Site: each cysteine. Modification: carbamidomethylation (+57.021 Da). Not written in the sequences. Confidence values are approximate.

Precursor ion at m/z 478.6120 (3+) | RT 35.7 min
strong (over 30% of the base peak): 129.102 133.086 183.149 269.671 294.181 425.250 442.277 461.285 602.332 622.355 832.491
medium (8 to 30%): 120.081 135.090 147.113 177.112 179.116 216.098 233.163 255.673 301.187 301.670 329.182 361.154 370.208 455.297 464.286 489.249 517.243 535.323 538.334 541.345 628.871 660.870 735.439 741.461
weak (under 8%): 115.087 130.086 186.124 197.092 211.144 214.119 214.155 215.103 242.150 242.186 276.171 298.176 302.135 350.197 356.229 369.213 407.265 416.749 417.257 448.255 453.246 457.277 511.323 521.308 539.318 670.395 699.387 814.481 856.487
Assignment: IKNVM(+15.99)PLSAGLFK [near certain]
Modifications: oxidation on M5
Chemical formula: C66H112N16O17S
Calculated monoisotopic mass: 1432.8112 Da
Precursor mass error: +2.1 ppm
Intensity explained: 52%
Bond coverage: 12 of 12
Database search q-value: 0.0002
Precursor neutral mass: 1432.814 Da
Order not shown by the fragments: none
Fragment matches: 120.081 imm F, 129.102 y1-H2O, 130.086 y1-NH3, 147.113 y1, 216.098 SAG internal, 242.150 AGL internal, 242.186 b2, 276.171 y2-H2O, 294.181 y2, 298.176 PLS internal, 301.670 b5^2+, 329.182 LSAG internal, 350.197 b6^2+, 356.229 b3, 361.154 NVM(+15.99) internal, 369.213 PLSA internal, 407.265 y3, 416.749 y8^2+, 455.297 b4, 457.277 prec-CH4SO^3+, 464.286 y4, 489.249 KNVM(+15.99) internal, 535.323 y5, 538.334 b5-CH4SO, 539.318 PLSAGL internal, 602.332 b5, 622.355 y6, 628.871 y12-CH4SO^2+, 660.870 y12^2+, 699.387 b6, 735.439 y7, 814.481 y8-H2O, 832.491 y8

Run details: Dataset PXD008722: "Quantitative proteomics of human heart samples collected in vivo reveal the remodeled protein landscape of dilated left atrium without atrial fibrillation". The analysed material came from Homo sapiens. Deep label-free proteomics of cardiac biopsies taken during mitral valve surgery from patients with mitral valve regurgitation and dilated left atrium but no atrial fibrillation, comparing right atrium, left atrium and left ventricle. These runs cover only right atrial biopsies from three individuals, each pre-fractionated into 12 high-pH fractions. Experimental condition: material: right atrium biopsy; clinical group: mitral valve regurgitation; fraction: 7. Peptides were produced with trypsin as the protease. Instrument used: Q Exactive. Fragmentation used: HCD.